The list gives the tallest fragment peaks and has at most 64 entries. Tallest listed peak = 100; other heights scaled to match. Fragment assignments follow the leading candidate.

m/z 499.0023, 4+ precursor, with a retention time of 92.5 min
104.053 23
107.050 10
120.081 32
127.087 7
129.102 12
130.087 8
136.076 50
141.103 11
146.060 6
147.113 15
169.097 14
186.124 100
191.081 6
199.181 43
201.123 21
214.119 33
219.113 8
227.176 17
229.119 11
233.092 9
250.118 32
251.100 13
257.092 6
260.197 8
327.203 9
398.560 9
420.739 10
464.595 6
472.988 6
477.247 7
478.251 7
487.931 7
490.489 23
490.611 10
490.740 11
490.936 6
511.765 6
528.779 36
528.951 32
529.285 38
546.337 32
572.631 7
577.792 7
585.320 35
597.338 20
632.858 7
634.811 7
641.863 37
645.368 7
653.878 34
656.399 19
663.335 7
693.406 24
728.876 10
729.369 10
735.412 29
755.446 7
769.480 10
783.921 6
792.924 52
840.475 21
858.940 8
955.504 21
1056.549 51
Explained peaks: [(147.113, "y1"), (260.197, "y2"), (597.338, "y9 2+"), (398.560, "y9 3+"), (653.878, "y10 2+"), (735.412, "y11 2+"), (490.611, "y11 3+"), (792.924, "y12 2+"), (528.951, "y12 3+"), (572.631, "y13 3+"), (129.102, "y1-H2O"), (130.087, "y1-NH3"), (645.368, "y10-NH3 2+"), (783.921, "y12-H2O 2+"), (250.118, "a2"), (104.053, "immonium M"), (136.076, "immonium Y"), (529.285, "y12 3+ isotope")]
Shortlist:
- NYMDYLSRLYEREIK - 99%
Molecular formula: C89H137N23O27S
Theoretical neutral mass: 1991.9775 Da
Matched intensity: 33%
Cleavages seen: 7 of 14
From protein: Exocyst complex component 1 (Exoc1, Q8R3S6)
Protein positions: 409-423
Order not shown by the fragments: N1-Y2, S7-E13
Probably co-isolated: NVLITDFFGSVRK, charge 3, m/z 499.28; its peaks: b2 214.119, b3 327.203, y5 546.337, y6 693.406, y7 840.475, y8 955.504, y9 1056.549

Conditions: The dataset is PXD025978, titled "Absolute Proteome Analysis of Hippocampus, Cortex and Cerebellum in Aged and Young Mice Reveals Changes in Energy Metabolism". Biological source: Mus musculus. Label-free total protein approach proteomics comparing young (1 month) and aged (22 month) mouse brains. Hippocampus, frontal cortex and cerebellum from five animals per age group were analysed to assess age-related changes in energy metabolism and neurotransmission proteins. Recorded for this sample: strain: C57BL/10J; extract: SDS lysate, MED FASP LysC and trypsin digest. Proteins were subjected to digestion with trypsin. The mass spectrometer used was Q Exactive HF, with HCD as the fragmentation method.